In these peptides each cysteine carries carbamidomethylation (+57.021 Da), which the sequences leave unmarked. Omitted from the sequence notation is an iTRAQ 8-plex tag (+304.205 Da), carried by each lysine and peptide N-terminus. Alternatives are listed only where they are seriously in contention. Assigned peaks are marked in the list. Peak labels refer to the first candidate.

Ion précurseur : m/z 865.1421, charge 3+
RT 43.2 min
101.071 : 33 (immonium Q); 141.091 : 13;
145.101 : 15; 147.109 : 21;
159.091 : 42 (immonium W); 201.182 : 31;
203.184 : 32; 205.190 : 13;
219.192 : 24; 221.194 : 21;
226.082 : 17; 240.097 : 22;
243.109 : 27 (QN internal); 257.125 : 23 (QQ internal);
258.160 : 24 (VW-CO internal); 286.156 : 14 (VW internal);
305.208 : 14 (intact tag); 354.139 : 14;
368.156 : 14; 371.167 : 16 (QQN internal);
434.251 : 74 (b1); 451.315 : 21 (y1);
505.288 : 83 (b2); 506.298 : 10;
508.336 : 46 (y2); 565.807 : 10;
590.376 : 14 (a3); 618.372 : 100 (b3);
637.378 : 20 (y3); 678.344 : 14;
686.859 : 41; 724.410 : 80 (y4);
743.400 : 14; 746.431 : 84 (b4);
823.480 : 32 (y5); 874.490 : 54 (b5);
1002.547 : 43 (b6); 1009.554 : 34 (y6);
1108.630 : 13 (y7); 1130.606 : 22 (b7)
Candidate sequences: {"EAIQQQQNQLVWVSEGK": "99%"}
Modifications: only the fixed ones | Chemical formula: C100[13C]14H185N31[15N]2O35 | Calculated mass: 2592.4121 Da | Precursor mass error: -2.9 ppm | Order taken from the database: N8-L10

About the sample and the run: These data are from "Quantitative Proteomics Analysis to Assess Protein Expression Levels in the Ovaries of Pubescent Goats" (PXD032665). Sample organism: Capra hircus. Sample details: strain: Anhui white goat; material: ovary; itraq mix: prepubertal and pubertal ovaries. The sample was digested using trypsin. The peptides were measured on Q Exactive HF.